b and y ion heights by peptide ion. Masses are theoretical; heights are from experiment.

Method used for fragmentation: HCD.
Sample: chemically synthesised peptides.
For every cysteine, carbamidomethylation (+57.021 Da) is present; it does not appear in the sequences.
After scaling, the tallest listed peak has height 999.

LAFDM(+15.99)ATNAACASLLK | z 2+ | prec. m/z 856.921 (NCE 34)
147.113 | 586 (y1)
185.128 | 999 (b2)
260.197 | 559 (y2)
332.197 | 126 (b3)
373.281 | 278 (y3)
447.224 | 276 (b4)
460.313 | 590 (y4)
531.350 | 288 (y5)
594.259 | 96 (b5)
665.296 | 77 (b6)
951.424 | 86 (b9)
1022.461 | 70 (b10)

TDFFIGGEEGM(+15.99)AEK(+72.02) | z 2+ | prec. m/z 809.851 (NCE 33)
217.082 | 710 (b2)
219.134 | 114 (y1)
364.150 | 999 (b3)
511.219 | 173 (b4)
995.399 | 542 (y9)

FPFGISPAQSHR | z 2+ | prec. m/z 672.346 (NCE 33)
175.119 | 191 (y1)
245.128 | 381 (b2)
312.178 | 41 (y2)
348.183 | 54 (y6 2+)
391.699 | 69 (y7 2+)
392.197 | 97 (b3)
399.210 | 60 (y3)
449.218 | 184 (b4)
476.752 | 25 (y9 2+)
527.268 | 47 (y4)
550.286 | 57 (y10 2+)
562.302 | 49 (b5)
598.306 | 48 (y5)
598.812 | 211 (y11 2+)
649.334 | 33 (b6)
695.358 | 623 (y6)
782.390 | 999 (y7)
895.474 | 190 (y8)
952.496 | 808 (y9)
1099.564 | 786 (y10)
1196.617 | 56 (y11)

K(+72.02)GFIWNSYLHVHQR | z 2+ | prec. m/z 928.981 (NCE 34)
175.119 | 999 (y1)
258.145 | 56 (b2)
440.236 | 250 (y3)
539.305 | 85 (y4)
905.452 | 90 (b7)
1417.726 | 52 (b11)
1554.785 | 400 (b12)

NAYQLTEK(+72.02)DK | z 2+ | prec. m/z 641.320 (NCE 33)
147.113 | 322 (y1)
186.087 | 634 (b2)
262.140 | 191 (y2)
349.151 | 512 (b3)
462.256 | 398 (y3)
591.298 | 299 (y4)
692.346 | 945 (y5)
805.430 | 999 (y6)
933.489 | 484 (y7)
1096.552 | 533 (y8)

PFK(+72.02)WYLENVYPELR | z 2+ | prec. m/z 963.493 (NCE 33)
175.119 | 250 (y1)
245.128 | 211 (b2)
288.203 | 335 (y2)
417.246 | 189 (y3)
445.245 | 999 (b3)
514.298 | 465 (y4)
631.324 | 186 (b4)
677.362 | 344 (y5)
776.430 | 116 (y6)
794.387 | 117 (b5)
890.473 | 354 (y7)
907.471 | 50 (b6)
1019.516 | 464 (y8)
1036.514 | 27 (b7)
1132.600 | 624 (y9)
1150.557 | 32 (b8)
1249.625 | 35 (b9)
1295.663 | 792 (y10)
1481.742 | 677 (y11)
1681.858 | 164 (y12)

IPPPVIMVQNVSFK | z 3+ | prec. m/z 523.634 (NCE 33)
147.113 | 237 (y1)
211.144 | 194 (b2)
294.181 | 410 (y2)
308.197 | 57 (b3)
381.213 | 508 (y3)
405.250 | 41 (b4)
480.282 | 178 (y4)
504.318 | 999 (b5)
594.325 | 495 (y5)
617.402 | 801 (b6)
679.879 | 92 (y12 2+)
722.383 | 547 (y6)
748.443 | 350 (b7)
821.452 | 491 (y7)
847.511 | 83 (b8)
952.492 | 224 (y8)
1065.576 | 83 (y9)

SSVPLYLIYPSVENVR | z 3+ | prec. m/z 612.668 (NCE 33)
175.071 | 41 (b2)
175.119 | 88 (y1)
274.140 | 8 (b3)
274.187 | 13 (y2)
388.230 | 51 (y3)
400.717 | 314 (y7 2+)
482.248 | 37 (y8 2+)
484.277 | 11 (b5)
517.273 | 116 (y4)
616.341 | 105 (y5)
647.340 | 23 (b6)
703.373 | 300 (y6)
760.424 | 24 (b7)
800.426 | 999 (y7)
963.489 | 304 (y8)
1076.573 | 129 (y9)
1189.658 | 58 (y10)
1352.721 | 53 (y11)

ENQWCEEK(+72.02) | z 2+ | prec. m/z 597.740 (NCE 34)
219.134 | 999 (y1)
244.093 | 151 (b2)
372.151 | 307 (b3)

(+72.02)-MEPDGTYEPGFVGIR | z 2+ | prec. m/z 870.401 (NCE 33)
175.119 | 93 (y1)
288.203 | 13 (y2)
345.224 | 142 (y3)
373.221 | 22 (y7 2+)
444.293 | 91 (y4)
591.361 | 17 (y5)
648.383 | 36 (y6)
704.349 | 74 (y13 2+)
745.436 | 999 (y7)
874.478 | 244 (y8)
1037.542 | 308 (y9)
1138.589 | 70 (y10)
1195.611 | 166 (y11)
1310.638 | 88 (y12)
1407.690 | 176 (y13)
1536.733 | 29 (y14)